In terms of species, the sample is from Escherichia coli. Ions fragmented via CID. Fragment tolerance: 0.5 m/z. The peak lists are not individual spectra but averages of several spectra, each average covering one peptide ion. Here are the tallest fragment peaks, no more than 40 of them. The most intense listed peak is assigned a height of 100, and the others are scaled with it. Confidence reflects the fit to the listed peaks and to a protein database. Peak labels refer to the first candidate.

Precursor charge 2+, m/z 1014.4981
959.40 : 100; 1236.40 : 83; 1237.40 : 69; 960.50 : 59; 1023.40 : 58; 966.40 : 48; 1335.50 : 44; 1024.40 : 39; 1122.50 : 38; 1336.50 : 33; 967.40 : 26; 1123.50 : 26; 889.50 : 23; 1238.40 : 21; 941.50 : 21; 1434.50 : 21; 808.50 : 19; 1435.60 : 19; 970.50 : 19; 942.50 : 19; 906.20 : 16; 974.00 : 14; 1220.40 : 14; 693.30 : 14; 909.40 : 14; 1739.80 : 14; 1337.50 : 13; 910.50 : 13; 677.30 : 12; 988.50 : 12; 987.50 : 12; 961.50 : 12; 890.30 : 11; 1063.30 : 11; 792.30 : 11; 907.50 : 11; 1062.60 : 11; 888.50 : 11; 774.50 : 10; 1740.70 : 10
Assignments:
m/z 677.30: y_6
m/z 693.30: b_6
m/z 774.50: b_7-18
m/z 792.30: b_7
m/z 808.50: y_7
m/z 888.50: b_8-18
m/z 889.50: b_8-17
m/z 906.20: b_8
m/z 909.40: y_8
m/z 966.40: y_9
m/z 967.40: y_9+i
m/z 987.50: b_9-18
m/z 988.50: b_9-17
m/z 1023.40: y_10
m/z 1024.40: y_10+i
m/z 1062.60: b_10
m/z 1122.50: y_11
m/z 1123.50: y_11+i
m/z 1220.40: b_12
m/z 1236.40: y_12
m/z 1237.40: y_12+i
m/z 1335.50: y_13
m/z 1336.50: y_13+i
m/z 1434.50: y_14
m/z 1435.60: y_14+i
m/z 1739.80: b_16
m/z 1740.70: b_16+i
Putative peptide: YTTEVVVNVGGTMQM[Oxidation]LGGR [0.90] or YTTEVVVNVGGTM[Oxidation]QMLGGR [0.10]
These differ only in where the modification sits.
Mods: oxidation on M15
Chemical formula: C85H142N24O29S2
Calculated monoisotopic mass: 2026.9816 Da
Share of listed intensity explained: 69%
From protein: Single-stranded DNA-binding protein (ssb, P0AGE0)